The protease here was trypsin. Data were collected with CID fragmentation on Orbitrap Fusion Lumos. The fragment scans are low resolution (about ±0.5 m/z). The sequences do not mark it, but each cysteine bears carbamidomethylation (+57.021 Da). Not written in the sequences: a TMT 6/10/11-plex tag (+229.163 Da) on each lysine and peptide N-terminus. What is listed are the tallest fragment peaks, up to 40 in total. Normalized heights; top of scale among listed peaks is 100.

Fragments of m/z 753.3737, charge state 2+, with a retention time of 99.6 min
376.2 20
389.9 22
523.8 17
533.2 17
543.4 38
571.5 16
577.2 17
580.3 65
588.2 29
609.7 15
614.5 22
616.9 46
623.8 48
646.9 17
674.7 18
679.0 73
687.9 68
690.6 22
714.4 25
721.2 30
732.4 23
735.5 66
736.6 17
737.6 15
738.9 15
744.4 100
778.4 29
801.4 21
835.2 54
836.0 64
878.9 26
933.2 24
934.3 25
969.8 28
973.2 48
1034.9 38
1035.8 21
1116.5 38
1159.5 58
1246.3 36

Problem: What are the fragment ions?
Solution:
* 533.2 = y4
* 543.4 = b3
* 714.4 = b5
* 801.4 = b6
* 973.2 = b8
* 1159.5 = b9
* 1246.3 = b10
* 744.4 = precursor-H2O 2+

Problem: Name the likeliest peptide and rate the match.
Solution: AELGNSGDWSQI
Posterior probability: 0.99